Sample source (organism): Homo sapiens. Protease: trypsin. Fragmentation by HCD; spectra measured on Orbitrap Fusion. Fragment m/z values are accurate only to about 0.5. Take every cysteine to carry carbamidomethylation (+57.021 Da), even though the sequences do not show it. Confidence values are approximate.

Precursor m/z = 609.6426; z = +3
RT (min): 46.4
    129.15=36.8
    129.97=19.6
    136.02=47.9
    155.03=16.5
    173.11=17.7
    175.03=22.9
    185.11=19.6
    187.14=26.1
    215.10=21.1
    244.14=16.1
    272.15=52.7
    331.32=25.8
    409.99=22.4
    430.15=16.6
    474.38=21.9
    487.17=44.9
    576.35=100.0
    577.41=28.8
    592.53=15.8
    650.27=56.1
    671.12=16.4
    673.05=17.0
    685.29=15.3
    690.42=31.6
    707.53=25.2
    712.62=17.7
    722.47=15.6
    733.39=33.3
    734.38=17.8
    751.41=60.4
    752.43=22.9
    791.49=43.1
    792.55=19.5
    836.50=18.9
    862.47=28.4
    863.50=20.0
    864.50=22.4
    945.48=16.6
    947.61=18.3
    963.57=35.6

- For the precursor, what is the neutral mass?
  In daltons, 1825.906, from (m/z − 1.00728) × 3.

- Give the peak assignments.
  - 576.35: y6
- 690.42: y7 +N
- 791.49: y8 +T
- 862.47: y9 +A
- 963.57: y10 +T
- 671.12: y13++ +YTL
- 272.15: b2 +RD
- 487.17: b5 +SGA
- 650.27: b6 +Y
- 751.41: b7 +T
- 864.50: b8 +L
- 945.48: y10-H2O
- 733.39: b7-H2O
- 474.38: b9-H2O++
- 129.15: a1 or y1-H2O
- 244.14: a2 or b5++
- 136.02: Y immonium
- 577.41: y6 iso1
- 752.43: b7 iso1
- 792.55: y8 iso1
- 863.50: y9 iso1

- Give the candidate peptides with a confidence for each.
  RDSGAYTLTATNPGGFAK
Confidence: 99%

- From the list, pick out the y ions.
  y6, y7, y8, y9, y10 and y13.

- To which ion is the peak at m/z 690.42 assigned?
  m/z 690.42 is due to y7, that is, the last 7 residues (NPGGFAK), charge 1+.

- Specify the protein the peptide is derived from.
  Titin (TTN, Q8WZ42), residues 22454 to 22471.

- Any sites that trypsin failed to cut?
  1 missed, following R1.